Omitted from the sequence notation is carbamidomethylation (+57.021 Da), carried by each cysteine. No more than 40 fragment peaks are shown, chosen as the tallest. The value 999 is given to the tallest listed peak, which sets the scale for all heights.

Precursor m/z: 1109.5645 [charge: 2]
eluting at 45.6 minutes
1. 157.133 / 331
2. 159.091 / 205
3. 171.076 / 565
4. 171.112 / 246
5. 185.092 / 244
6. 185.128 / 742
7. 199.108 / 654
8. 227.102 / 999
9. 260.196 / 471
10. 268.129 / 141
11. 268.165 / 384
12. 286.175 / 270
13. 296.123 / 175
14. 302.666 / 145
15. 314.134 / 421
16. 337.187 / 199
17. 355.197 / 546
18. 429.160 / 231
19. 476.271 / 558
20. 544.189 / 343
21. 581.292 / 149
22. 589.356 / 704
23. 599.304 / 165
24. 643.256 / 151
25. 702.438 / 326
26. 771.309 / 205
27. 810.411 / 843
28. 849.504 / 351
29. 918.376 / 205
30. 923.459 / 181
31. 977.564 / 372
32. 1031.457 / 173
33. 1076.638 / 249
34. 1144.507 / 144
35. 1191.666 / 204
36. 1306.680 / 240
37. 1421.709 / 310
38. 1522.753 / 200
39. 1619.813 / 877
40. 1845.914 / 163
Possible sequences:
* LATSPEPTDDDVQFILSEIK, 0.99
PTMs: none
Molecular formula: C98H156N22O36
Theoretical neutral mass: 2217.1053 Da
Intensity explained: 86%
Bond coverage: 15 of 19
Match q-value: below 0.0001
From protein: Glycerol-3-phosphate dehydrogenase (EmuJ_000964600, A0A068YAX8)
Neutral mass: 2217.114 Da
Residues the ladder does not order: L1-A2, P5-E6, S17-E18, I19-K20
Ions assigned: 157.133 = a2, 171.112 = internal PT-CO, 185.092 = internal SP, 185.128 = b2, 199.108 = internal PT, 227.102 = internal PE, 260.196 = y2, 268.165 = b3-H2O, 286.175 = b3, 296.123 = internal SPE-H2O, 314.134 = internal SPE, 355.197 = b4-H2O, 429.160 = internal PTDD, 476.271 = y4, 544.189 = internal PTDDD, 581.292 = b6-H2O, 589.356 = y5, 599.304 = b6, 643.256 = internal PTDDDV, 702.438 = y6, 810.411 = y14++, 849.504 = y7, 923.459 = y16++, 977.564 = y8, 1076.638 = y9, 1191.666 = y10, 1306.680 = y11, 1421.709 = y12, 1522.753 = y13, 1619.813 = y14, 1845.914 = y16

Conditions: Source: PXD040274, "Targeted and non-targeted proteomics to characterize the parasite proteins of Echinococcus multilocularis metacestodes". The sample was obtained from Echinococcus multilocularis. Sample details: material: metacestode vesicle tissue; method: nanoLC C18, Q Exactive, data-dependent label-free. The proteins had been digested by trypsin. Fragmentation type: HCD.